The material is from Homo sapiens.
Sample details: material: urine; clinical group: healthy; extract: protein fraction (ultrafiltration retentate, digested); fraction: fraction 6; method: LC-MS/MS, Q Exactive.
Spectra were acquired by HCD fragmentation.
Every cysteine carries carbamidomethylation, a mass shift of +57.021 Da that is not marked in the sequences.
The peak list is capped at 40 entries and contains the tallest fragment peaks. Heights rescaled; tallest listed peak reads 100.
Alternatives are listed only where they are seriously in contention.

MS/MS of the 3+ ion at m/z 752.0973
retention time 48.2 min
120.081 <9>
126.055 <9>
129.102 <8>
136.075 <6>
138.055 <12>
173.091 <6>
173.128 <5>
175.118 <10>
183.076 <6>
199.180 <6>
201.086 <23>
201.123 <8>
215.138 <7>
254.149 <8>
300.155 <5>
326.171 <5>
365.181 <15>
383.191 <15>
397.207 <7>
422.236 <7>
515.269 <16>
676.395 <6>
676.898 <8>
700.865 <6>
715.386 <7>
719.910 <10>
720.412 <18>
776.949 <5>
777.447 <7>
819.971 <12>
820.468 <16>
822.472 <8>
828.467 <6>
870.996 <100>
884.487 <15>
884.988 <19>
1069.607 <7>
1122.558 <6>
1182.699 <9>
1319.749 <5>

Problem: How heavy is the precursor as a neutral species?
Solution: Take the m/z, subtract 1.00728, multiply what remains by 3, and you get 2253.270 Da.

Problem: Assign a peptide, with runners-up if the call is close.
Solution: EAVTLPPNLHLQILSIPGWR 99%

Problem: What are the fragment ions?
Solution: {"a2": 173.091, "internal-VT-CO": 173.128, "y1": 175.118, "b2-H2O": 183.076, "b2": 201.086, "internal-VT": 201.123, "internal-TL": 215.138, "b3": 300.155, "b4-H2O": 383.191, "internal-LPPN": 422.236, "y4": 515.269, "y6": 715.386, "y14++": 822.472, "y7": 828.467, "y15++": 870.996, "y9": 1069.607, "y10": 1182.699, "y11": 1319.749}

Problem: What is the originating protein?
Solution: Epididymis-specific alpha-mannosidase (MAN2B2, Q9Y2E5), residues 867 to 886.

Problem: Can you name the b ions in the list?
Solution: b2 and b3.

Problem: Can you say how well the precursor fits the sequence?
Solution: Error in ppm: +3.0 (calculated m/z 752.0951).

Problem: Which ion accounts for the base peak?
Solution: m/z 870.996 is labelled y15++, which refers to the last 15 residues (PPNLHLQILSIPGWR), charge 2+.